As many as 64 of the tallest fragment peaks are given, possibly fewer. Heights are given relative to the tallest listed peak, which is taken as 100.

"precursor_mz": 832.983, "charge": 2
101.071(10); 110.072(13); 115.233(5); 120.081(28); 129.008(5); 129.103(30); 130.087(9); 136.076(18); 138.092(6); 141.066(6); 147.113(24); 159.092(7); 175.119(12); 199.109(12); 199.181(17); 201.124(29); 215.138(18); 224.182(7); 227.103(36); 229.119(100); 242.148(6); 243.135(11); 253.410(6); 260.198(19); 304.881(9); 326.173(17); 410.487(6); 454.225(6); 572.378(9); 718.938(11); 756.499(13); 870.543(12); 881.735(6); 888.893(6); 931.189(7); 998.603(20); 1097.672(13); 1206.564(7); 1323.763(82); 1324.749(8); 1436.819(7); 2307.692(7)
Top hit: VELPEVQNAIQIALK, 0.99
Modified residues: none; Formula: C75H129N19O23; Share of listed intensity explained: 69%; Bond coverage: 9 of 14; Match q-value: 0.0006; Source protein: Nucleotide-binding protein BSU11020 (yitK, O06746); Organism: Bacillus subtilis; Observed mass: 1663.951 Da
Peak identities: imm(Q) = 101.071, y1-H2O = 129.103, y1-NH3 = 130.087, y1 = 147.113, int(PE-CO) = 199.109, a2 = 201.124, int(EL-CO) = 215.138, int(PE) = 227.103, b2 = 229.119, int(IQ) = 242.148, int(EL) = 243.135, y2 = 260.198, int(PEV) = 326.173, y5 = 572.378, y7 = 756.499, y8 = 870.543, y9 = 998.603, y10 = 1097.672, y12 = 1323.763

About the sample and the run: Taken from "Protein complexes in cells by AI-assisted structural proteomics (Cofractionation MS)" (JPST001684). Sample: Bacillus subtilis subsp. subtilis str. 168. The sample: strain: 168. Enzymatic digestion was performed using trypsin. Instrument: Q Exactive.